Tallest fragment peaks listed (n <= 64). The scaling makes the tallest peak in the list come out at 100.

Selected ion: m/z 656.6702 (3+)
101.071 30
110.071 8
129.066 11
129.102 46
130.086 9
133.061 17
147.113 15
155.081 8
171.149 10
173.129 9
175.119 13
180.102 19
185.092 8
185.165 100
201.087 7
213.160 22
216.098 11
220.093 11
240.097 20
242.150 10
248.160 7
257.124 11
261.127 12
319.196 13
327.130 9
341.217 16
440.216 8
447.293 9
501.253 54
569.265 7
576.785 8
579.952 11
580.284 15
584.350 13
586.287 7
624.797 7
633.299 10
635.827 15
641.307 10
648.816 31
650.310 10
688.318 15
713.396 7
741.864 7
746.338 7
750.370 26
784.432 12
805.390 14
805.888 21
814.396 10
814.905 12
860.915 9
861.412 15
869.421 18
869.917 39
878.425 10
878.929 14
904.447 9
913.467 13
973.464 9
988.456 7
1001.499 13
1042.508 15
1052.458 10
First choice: VIQQSLEQEEAEHKATK
Certainty: 0.99
Close rivals: none found
Molecular formula: C83H138N24O31; Calculated mass: 1966.9960 Da; Mass error: -3.7 ppm; Matched intensity: 61%; Taxon: Homo sapiens; Residues whose order the peaks leave open: V1-I2, S5-L6, E7-Q8
Ions assigned:
* 185.165 = a2
* 129.102 = y1-H2O
* 869.917 = y15-NH3^2
* 101.071 = imm(Q)
* 750.370 = y13^2
* 213.160 = b2
* 805.888 = y14-NH3^2
* 869.421 = y15-H2O^2
* 341.217 = b3
* 147.113 = y1
* 1042.508 = y9
* 861.412 = b15^2 13C
* 805.390 = y14-H2O^2
* 878.929 = y15^2 13C
* 584.350 = y5
* 319.196 = y3
* 913.467 = y8
* 784.432 = y7
* 814.905 = y14^2 13C
* 257.124 = QQ internal
* 216.098 = QS internal
* 814.396 = y14^2
* 641.307 = y11-H2O^2
* 242.150 = IQ internal
* 878.425 = y15^2
* 650.310 = y11^2
* 447.293 = y4
* 860.915 = b15^2
* 130.086 = y1-NH3
* 576.785 = y10-H2O^2
* 110.071 = imm(H)
* 248.160 = y2
* 201.087 = EA internal
* 741.864 = y13-NH3^2
* 713.396 = y6

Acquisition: Biological source: Homo sapiens. Sample details: material: cell line; strain: PEO4. Digestion protease: trypsin. Fragmentation was done with HCD.